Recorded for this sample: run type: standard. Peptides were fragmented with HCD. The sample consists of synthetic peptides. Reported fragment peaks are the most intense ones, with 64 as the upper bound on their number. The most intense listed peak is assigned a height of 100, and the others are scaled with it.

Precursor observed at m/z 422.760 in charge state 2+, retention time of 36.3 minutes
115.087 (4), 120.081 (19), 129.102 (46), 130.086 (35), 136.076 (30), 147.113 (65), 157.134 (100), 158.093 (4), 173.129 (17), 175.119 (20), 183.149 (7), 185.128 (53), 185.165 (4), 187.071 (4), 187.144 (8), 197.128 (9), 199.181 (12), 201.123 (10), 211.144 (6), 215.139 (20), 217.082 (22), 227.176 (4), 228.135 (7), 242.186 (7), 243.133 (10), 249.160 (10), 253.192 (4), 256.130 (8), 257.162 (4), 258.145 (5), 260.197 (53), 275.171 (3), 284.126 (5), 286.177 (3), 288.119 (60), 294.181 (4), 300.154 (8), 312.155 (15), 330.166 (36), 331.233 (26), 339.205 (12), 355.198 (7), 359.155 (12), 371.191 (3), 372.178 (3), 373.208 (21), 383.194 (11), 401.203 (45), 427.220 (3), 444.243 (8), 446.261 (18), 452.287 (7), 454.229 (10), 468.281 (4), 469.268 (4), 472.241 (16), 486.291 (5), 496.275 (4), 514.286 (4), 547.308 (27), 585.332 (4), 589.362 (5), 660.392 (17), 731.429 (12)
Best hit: LALTDAIK (prob. 99%)
PTMs: none
Monoisotopic mass: 843.5066 Da
Explained intensity: 68%
Labelled peaks:
- y1, 147.113
- y2, 260.197
- y3, 331.233
- y4, 446.261
- y5, 547.308
- y6, 660.392
- y7, 731.429
- b2, 185.128
- b5, 514.286
- y1-H2O, 129.102
- y1-NH3, 130.086
- y2-H2O, 242.186
- b5-H2O, 496.275
- a2, 157.134
- a5, 486.291
- int. DA, 187.071
- int. LT-CO, 187.144
- int. LT-H2O, 197.128
- int. LT, 215.139
- int. TD, 217.082
- int. ALT, 286.177
- int. TDA, 288.119
- int. DAI, 300.154
- int. LTD-H2O, 312.155
- int. LTD, 330.166
- int. ALTD, 401.203